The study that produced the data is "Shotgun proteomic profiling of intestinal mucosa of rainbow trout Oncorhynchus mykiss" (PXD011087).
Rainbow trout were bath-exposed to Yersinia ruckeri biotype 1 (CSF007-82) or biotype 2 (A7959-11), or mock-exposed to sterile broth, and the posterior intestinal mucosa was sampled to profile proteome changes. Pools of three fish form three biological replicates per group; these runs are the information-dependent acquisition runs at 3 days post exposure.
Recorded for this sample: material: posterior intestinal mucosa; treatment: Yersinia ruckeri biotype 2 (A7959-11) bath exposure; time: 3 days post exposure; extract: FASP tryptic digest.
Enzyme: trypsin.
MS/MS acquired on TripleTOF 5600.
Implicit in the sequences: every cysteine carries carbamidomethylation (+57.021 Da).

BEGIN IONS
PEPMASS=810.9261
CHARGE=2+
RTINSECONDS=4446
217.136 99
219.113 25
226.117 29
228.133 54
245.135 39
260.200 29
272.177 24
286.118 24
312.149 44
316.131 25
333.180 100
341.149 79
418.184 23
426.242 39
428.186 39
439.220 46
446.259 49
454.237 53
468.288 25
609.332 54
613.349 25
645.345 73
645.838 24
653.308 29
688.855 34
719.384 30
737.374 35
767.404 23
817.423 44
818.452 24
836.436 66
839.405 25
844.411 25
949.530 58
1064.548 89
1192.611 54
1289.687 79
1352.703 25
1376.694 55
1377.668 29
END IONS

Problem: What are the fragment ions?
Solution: 333.180 [y3], 446.259 [y4], 609.332 [y5], 737.374 [y6], 836.436 [y7], 949.530 [y8], 1064.548 [y9], 1192.611 [y10], 1289.687 [y11], 645.345 [y11 2+], 1376.694 [y12], 688.855 [y12 2+], 245.135 [b2], 719.384 [y6-H2O], 818.452 [y7-H2O], 217.136 [a2], 226.117 [int. PQ], 228.133 [int. VQ], 316.131 [int. MSP]

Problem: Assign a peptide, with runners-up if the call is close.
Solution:
  LMSPQDIVQYIADK | very likely, 90%

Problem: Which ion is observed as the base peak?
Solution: At m/z 333.180: y3, corresponding to the last 3 residues (ADK), charge 1+.